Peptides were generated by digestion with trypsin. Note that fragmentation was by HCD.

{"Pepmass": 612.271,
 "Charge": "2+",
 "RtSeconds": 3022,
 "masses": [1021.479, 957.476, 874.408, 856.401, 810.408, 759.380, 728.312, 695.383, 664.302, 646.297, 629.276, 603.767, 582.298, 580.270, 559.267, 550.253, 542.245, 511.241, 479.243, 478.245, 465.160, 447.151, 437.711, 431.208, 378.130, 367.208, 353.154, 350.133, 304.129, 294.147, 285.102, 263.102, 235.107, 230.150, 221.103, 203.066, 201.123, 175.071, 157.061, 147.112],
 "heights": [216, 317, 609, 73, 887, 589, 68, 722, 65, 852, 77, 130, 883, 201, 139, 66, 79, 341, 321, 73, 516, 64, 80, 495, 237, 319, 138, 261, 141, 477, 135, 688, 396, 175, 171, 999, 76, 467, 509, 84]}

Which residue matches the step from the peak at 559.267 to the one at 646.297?
Subtraction gives 87.030, which matches the residue mass of serine (S) (87.032).

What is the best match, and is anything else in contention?
SDFDLSQHM[+15.9949]K
P(correct): 0.99

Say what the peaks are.
y1 at 147.112, a2 at 175.071, int LS at 201.123, b2 at 203.066, y2-CH4SO at 230.150, int DF-CO at 235.107, int DF at 263.102, int HM[+15.9949] at 285.102, y2 at 294.147, b3 at 350.133, int SQH at 353.154, y3-CH4SO at 367.208, int DFD at 378.130, y3 at 431.208, y7++ at 437.711, b4-H2O at 447.151, b4 at 465.160, y8-CH4SO++ at 479.243, y8++ at 511.241, y4-NH3 at 542.245, y4 at 559.267, parent-CH4SO++ at 580.270, y5-CH4SO at 582.298, y5-NH3 at 629.276, y5 at 646.297, y6-CH4SO at 695.383, y6 at 759.380, y7-CH4SO at 810.408, y7-H2O at 856.401, y7 at 874.408, y8-CH4SO at 957.476, y8 at 1021.479

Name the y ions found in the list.
y1, y2, y3, y4, y5, y6, y7 and y8.

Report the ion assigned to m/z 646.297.
Assignment for m/z 646.297: y5, i.e. the last 5 residues (SQHMK), charge 1+.